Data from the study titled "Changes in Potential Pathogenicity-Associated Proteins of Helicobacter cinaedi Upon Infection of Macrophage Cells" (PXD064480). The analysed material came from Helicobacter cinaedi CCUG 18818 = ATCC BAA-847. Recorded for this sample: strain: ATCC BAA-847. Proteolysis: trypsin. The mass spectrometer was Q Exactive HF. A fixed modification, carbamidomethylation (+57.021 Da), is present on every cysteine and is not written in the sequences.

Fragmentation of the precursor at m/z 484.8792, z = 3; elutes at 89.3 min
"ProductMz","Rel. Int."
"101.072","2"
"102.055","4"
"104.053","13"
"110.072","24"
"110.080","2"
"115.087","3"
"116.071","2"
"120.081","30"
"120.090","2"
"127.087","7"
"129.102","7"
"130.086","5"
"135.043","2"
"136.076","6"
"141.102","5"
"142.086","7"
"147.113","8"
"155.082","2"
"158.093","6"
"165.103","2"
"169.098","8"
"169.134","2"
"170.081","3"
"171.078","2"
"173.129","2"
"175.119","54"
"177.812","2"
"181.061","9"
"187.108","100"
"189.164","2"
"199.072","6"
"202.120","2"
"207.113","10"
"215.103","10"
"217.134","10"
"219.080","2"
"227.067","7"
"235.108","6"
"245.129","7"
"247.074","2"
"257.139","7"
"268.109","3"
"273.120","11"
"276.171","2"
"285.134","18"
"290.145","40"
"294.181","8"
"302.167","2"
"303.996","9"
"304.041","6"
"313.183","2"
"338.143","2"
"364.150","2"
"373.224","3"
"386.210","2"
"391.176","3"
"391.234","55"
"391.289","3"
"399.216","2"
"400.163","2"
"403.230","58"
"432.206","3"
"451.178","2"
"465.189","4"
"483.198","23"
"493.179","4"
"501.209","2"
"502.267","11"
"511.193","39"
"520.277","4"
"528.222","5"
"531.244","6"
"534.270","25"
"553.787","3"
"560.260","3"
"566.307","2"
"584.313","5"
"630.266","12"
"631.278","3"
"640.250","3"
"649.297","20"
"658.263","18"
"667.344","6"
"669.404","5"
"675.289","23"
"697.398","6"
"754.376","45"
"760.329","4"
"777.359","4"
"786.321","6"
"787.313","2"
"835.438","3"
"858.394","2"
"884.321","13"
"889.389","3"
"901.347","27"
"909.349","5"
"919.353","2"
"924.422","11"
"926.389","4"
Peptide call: EDFHFQDMIDR
Confidence: 99%
Precursor mass error: +1.2 ppm; Intensity explained: 46%; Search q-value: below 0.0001; Source protein: protein-glutamate O-methyltransferase (cheR, A0AAI8QHC2); Position in protein: 79-89; Species: Helicobacter cinaedi; Observed mass: 1451.616 Da; Order not shown by the fragments: E1-F3
What each peak is:
  101.072 Q immonium
  102.055 a1
  104.053 M immonium
  110.072 H immonium
  120.081 F immonium
  158.093 y1-NH3
  175.119 y1
  202.120 y3^2
  219.080 DM-CO internal
  227.067 b2-H2O
  247.074 DM internal
  257.139 FH-CO internal
  273.120 y2-NH3
  285.134 FH internal
  290.145 y2
  364.150 a3
  400.163 DFH internal
  403.230 y3
  451.178 b7-H2O^2
  511.193 b4-H2O
  528.222 HFQD internal
  531.244 y8^2
  534.270 y4
  560.260 FHFQ internal
  649.297 y5
  658.263 b5-H2O
  760.329 y6-NH3
  777.359 y6
  786.321 b6-H2O
  901.347 b7-H2O
  919.353 b7
  924.422 y7
Probable second peptide in the scan: DVSFEPFK [z=2] - y1 147.113, b2 215.103, y2 294.181, y3 391.234, y4 520.277, y5 667.344, y6 754.376